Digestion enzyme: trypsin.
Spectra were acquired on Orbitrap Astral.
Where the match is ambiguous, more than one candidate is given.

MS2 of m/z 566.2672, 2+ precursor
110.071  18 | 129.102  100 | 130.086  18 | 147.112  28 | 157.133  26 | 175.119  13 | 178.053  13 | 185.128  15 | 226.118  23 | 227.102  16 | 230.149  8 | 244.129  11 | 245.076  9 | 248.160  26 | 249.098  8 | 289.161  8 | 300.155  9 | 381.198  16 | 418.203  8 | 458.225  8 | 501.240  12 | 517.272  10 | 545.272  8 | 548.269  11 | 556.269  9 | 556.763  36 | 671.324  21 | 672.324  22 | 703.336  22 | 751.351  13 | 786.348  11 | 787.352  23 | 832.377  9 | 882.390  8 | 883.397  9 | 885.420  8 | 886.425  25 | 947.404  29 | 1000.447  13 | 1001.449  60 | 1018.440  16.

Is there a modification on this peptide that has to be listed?
No, there is none to report.

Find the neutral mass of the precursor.
1130.520 Da, calculated as (m/z − 1.00728) × 2.

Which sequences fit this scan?
LADEGEVENR - 99%

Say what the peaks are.
157.133 is a2, 175.119 is y1, 185.128 is b2, 289.161 is y2, 300.155 is b3, 418.203 is y3, 517.272 is y4, 703.336 is y6, 832.377 is y7, 947.404 is y8, 1018.440 is y9